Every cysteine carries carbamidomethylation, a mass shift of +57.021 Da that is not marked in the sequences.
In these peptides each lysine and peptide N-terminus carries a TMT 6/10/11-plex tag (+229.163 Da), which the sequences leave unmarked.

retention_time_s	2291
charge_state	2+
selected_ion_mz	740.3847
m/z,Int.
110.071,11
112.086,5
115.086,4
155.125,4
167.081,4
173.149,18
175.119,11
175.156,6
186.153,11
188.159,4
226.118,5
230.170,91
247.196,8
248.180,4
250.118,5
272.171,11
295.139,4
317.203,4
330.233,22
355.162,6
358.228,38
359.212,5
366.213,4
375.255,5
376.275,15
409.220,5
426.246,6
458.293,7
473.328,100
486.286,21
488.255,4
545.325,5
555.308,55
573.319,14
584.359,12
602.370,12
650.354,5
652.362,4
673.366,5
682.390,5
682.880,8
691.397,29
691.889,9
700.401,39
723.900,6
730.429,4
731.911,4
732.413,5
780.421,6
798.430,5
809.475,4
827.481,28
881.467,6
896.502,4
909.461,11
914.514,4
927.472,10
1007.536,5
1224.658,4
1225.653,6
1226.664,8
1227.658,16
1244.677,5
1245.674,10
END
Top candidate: QQS(ph)PQEPK
Confidence: 99%
Other candidates: none in contention
Elemental formula: C55[13C]8H105N14[15N]2O22P; Calculated monoisotopic mass: 1478.7536 Da; Error: +0.8 ppm; Bonds covered: 7 of 7; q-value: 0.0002; Protein: LIM domain and actin-binding protein 1 (LIMA1, Q9UHB6); Residues: 696-703; Neutral mass: 1478.755 Da
What each peak is: 376.275 [y1], 473.328 [y2], 602.370 [y3], 730.429 [y4], 827.481 [y5], 358.228 [b1], 486.286 [b2], 584.359 [y3-H2O], 809.475 [y5-H2O], 896.502 [y6-H3PO4], 555.308 [b3-H3PO4], 652.362 [b4-H3PO4], 780.421 [b5-H3PO4], 909.461 [b6-H3PO4], 330.233 [a1], 458.293 [a2], 691.397 [p-H3PO4++], 226.118 [internal PQ], 355.162 [internal PQE], 230.170 [whole tag]

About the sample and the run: Material from Homo sapiens was analysed. Sample details: strain: HuCCT1; material: biliary tract cancer cells; extract: IMAC phosphopeptide enrichment. Digestion: trypsin. The spectra were recorded on Q Exactive.